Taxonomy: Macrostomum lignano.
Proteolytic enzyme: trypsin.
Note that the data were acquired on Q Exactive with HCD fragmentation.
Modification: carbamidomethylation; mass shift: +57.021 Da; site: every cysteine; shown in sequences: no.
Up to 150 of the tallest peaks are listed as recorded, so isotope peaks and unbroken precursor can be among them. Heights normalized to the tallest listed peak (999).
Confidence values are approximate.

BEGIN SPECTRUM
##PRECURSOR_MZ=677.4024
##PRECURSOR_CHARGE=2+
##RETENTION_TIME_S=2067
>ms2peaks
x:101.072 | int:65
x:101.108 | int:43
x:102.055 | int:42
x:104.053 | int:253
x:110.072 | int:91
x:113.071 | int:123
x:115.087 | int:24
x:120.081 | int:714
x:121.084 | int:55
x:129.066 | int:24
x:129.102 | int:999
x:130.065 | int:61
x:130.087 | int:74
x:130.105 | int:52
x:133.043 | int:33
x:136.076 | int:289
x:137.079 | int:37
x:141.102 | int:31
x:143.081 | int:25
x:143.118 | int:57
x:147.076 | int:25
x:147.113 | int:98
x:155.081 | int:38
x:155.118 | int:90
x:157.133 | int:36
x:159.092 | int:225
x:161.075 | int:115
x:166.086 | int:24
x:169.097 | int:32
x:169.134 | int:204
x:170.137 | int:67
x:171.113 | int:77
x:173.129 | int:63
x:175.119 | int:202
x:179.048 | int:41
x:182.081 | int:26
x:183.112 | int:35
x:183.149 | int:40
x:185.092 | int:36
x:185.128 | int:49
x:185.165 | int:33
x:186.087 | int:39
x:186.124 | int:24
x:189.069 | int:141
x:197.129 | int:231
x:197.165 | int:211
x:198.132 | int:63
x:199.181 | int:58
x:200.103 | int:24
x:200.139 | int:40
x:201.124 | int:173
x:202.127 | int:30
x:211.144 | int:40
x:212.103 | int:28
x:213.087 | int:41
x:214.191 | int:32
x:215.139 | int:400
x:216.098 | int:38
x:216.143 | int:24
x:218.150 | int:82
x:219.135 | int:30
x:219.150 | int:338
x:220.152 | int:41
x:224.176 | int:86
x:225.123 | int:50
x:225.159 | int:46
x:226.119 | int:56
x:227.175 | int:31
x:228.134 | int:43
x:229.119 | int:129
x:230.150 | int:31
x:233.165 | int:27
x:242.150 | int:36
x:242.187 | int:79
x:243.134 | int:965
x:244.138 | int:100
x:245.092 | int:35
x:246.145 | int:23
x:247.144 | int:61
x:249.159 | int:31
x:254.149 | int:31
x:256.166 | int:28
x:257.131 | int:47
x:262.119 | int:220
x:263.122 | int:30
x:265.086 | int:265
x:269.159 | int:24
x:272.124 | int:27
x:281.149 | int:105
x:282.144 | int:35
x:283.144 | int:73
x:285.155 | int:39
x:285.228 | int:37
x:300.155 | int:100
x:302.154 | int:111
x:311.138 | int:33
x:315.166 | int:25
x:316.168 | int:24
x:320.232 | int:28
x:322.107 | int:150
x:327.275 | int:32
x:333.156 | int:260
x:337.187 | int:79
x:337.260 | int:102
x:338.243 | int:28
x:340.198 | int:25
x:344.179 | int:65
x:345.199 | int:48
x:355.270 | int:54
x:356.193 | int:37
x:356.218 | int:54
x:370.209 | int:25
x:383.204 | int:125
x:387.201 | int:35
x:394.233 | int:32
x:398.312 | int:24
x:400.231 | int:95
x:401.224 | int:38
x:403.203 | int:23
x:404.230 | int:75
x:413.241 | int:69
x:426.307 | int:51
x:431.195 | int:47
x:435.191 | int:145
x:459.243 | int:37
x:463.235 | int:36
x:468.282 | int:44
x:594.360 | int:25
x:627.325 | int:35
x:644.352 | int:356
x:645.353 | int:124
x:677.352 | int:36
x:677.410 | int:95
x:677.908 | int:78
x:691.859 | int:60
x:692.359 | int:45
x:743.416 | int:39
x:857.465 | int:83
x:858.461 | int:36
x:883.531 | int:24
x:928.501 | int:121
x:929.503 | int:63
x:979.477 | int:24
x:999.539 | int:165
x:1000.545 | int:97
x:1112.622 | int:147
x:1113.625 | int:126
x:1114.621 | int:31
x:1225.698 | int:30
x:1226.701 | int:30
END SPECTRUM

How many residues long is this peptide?
It contains 12 residues.

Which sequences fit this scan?
KLLAANVPFPQR 99%

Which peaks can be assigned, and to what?
y1+ = 175.12; y3+ = 400.23; y5+ = 644.35; y6+ = 743.42; y7+ = 857.47; y8+ = 928.50; y9+ = 999.54; y10+ = 1112.62; y11+ = 1225.70; b2+ = 242.19; b3+ = 355.27; b4+ = 426.31; y3-NH3+ = 383.20; y5-NH3+ = 627.33; b2-H2O+ = 224.18; b2-NH3+ = 225.16; b3-H2O+ = 337.26; b3-NH3+ = 338.24; b6-NH3+ = 594.36; a1+ = 101.11; a2+ = 214.19; a3+ = 327.28; a4+ = 398.31; int. LAA = 256.17; int. ANV = 285.16; int. AANV = 356.19; int. LAAN = 370.21; imm Q = 101.07; imm F = 120.08; imm F M+1 = 121.08; y5+ M+1 = 645.35; y7+ M+1 = 858.46; y8+ M+1 = 929.50; y9+ M+1 = 1000.55; y10+ M+1 = 1113.63; y10+ M+2 = 1114.62; y11+ M+1 = 1226.70

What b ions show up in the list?
b2, b3 and b4.

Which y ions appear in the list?
y1, y3, y5, y6, y7, y8, y9, y10 and y11.

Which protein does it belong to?
3-hydroxyacyl-CoA dehydrogenase type-2 (A0A1I8GUQ5), residues 220 to 231 (not unique: other genes encoding it, 2).